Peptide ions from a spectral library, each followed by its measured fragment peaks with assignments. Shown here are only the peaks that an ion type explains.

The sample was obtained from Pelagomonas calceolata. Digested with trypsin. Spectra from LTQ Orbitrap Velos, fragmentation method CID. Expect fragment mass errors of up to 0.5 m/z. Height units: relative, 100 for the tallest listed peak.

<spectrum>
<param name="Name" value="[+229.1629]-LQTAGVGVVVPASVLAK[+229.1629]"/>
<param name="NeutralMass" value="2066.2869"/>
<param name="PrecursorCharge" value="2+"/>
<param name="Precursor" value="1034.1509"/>
<mzs>343.18 376.24 443.39 447.32 448.43 471.34 472.45 544.30 560.38 561.35 572.32 573.44 615.41 643.41 644.37 700.44 701.37 746.52 771.56 799.52 856.54 857.52 863.23 896.58 914.63 915.61 927.57 955.63 956.62 995.66 996.83 1054.71 1055.74 1112.78 1113.80 1135.76 1153.78 1154.82 1211.82 1212.91 1268.88 1269.90 1424.95 1426.01 1495.89 1508.05 1597.04 1597.94 1725.16 1726.19</mzs>
<intensities>9 11 5 18 5 14 4 4 17 4 17 4 4 18 4 40 14 8 14 55 24 16 5 8 100 46 9 45 18 8 5 42 19 30 20 4 56 35 10 5 54 33 18 8 8 5 6 4 7 4</intensities>
<ion>"b(1)" "y(1)" "a(2)" "y(2)" "y(2) iso1" "b(2)" "b(2) iso1" "a(3)" "y(3)" "y(3) iso1" "b(3)" "b(3) iso1" "a(4)" "b(4)" "b(4) iso1" "b(5)" "b(5) iso1" "y(5)" "a(6)" "b(6)" "b(7)" "b(7) iso1" "y(16)++" "y(7)-H2O" "y(7)" "y(7) iso1" "a(8)" "b(8)" "b(8) iso1" "y(8)-H2O" "y(8)-H2O iso1" "b(9)" "b(9) iso1" "y(9)" "y(9) iso1" "b(10)-H2O" "b(10)" "b(10) iso1" "y(10)" "y(10) iso1" "y(11)" "y(11) iso1" "y(13)" "y(13) iso1" "y(14)" "b(14)" "y(15)" "y(15) iso1" "y(16)" "y(16) iso1"</ion>
</spectrum>
Confidence: 0.99

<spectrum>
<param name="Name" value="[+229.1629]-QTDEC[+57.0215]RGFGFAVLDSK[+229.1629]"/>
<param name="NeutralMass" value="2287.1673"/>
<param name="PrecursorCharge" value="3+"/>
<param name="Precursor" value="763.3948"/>
<mzs>230.28 358.26 376.28 459.31 463.32 464.32 510.30 574.32 575.34 578.40 579.37 612.27 640.77 675.40 691.53 692.41 703.42 704.48 714.65 790.57 791.72 793.75 799.74 856.25 861.63 862.65 863.44 864.51 913.55 915.60 966.30 1008.62 1058.59 1059.46 1065.84</mzs>
<intensities>12 8 17 6 100 21 14 68 19 25 9 8 8 8 39 12 26 14 86 19 5 52 30 25 12 7 8 6 97 22 31 10 16 9 58</intensities>
<ion>"b(2)++" "b(1)" "y(1)" "b(2)" "y(2)" "y(2) iso1" "b(6)++" "b(3)" "b(3) iso1" "y(3)" "y(3) iso1" "b(8)++" "b(9)++" "a(4)" "y(4)" "y(4) iso1" "b(4)" "b(4) iso1" "b(10)++" "y(5)" "y(5) iso1" "y(12)++" "b(12)++" "b(13)++" "y(6)" "y(6) iso1" "b(5)" "b(5) iso1" "b(14)++" "y(14)++" "y(15)++" "y(7)" "b(7)-H2O" "b(7)-H2O iso1" "y(8)"</ion>
</spectrum>
Confidence: 0.99